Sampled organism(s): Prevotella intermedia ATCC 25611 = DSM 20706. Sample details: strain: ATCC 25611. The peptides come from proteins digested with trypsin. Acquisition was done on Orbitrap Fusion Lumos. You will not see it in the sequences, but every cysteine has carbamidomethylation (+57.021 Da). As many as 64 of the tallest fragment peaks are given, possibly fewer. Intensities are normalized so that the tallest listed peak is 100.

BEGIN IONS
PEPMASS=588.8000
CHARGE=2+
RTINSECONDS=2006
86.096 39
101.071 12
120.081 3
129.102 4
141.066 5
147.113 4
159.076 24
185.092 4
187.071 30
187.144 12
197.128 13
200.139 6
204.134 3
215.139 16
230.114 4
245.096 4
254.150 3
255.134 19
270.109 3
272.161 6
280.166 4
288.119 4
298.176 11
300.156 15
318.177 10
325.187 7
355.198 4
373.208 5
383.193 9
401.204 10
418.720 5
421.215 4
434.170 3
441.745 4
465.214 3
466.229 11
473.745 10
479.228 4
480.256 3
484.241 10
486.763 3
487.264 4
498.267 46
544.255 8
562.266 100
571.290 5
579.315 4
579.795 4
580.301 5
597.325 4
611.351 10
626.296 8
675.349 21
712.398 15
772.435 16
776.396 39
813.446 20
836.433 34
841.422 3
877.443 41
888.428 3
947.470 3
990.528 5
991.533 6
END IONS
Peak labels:
mz,ion
562.266,y6
498.267,y6-CH4SO
877.443,y9
776.396,y8
86.096,immonium L/I
187.071,b2
159.076,a2
675.349,y7
813.446,y9-CH4SO
215.139,internal LT
712.398,y8-CH4SO
300.156,b3
197.128,internal LT-H2O
187.144,internal LT-CO
401.204,b4
611.351,y7-CH4SO
484.241,b5-H2O
318.177,y4
383.193,b4-H2O
272.161,a3
991.533,y10 iso1
990.528,y10
580.301,precursor-H2O^2+ iso1
373.208,a4
129.102,y1-H2O
245.096,internal PM[Oxidation]
579.795,precursor-H2O^2+
597.325,b6-H2O
147.113,y1
486.763,y10-H2O^2+
204.134,y2
465.214,y5
Rank 1: N[Deamidated]ALTTLPM[Oxidation]GGGK (very strong)
Calculated mass: 1175.5856 Da
Error: -0.2 ppm
Explained intensity: 71%
Bond coverage: 9 of 11
Measured neutral mass: 1175.585 Da
Residues whose order the peaks leave open: N1-A2